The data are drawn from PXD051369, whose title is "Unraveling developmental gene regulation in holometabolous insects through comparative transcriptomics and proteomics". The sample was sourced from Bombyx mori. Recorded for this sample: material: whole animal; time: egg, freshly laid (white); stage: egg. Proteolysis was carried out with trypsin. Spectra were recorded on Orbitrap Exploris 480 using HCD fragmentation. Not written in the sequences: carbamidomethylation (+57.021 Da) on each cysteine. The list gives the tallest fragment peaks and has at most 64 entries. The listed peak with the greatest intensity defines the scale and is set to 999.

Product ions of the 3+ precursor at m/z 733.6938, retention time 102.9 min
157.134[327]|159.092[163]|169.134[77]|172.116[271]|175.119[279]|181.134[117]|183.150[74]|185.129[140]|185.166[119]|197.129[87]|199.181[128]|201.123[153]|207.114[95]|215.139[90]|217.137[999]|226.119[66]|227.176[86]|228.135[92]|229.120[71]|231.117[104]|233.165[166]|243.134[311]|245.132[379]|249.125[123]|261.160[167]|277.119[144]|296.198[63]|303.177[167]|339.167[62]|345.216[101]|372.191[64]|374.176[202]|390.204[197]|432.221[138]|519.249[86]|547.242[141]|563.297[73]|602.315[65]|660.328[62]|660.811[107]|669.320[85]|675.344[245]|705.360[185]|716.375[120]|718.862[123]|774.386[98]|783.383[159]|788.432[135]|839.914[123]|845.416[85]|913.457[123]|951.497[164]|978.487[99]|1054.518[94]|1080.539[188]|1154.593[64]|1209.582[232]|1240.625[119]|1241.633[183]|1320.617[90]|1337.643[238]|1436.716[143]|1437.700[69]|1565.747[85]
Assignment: MLEFLEVQEEYIKDEQR
How sure: secure, 99%
PTMs: none; Chemical formula: C97H151N23O33S; Calculated monoisotopic mass: 2198.0565 Da; Explained intensity: 66%; Cleavages seen: 15 of 16; Source protein: 26S proteasome regulatory subunit 6B (732870, Q1HQC6); Protein positions: 47-63; Species: Bombyx mori; Observed mass: 2198.060 Da; Order taken from the database: M1-L2
Assignments: y1 175.12, internal EV-CO 201.12, internal LE-CO 215.14, a2 217.14, internal VQ 228.14, internal EV 229.12, internal FL-CO 233.17, internal LE 243.13, b2 245.13, internal EF-CO 249.13, internal FL 261.16, internal EF 277.12, y2 303.18, internal LEF-H2O 372.19, b3 374.18, internal LEF 390.20, y3 432.22, internal EFLE 519.25, y4 547.24, y10-NH3++ 660.81, y10++ 669.32, y5 675.34, y11++ 718.86, y12-H2O++ 774.39, y12++ 783.38, y6 788.43, y13++ 839.91, y14++ 913.46, y7 951.50, y8 1080.54, y9 1209.58, y10-NH3 1320.62, y10 1337.64, y11 1436.72, y12 1565.75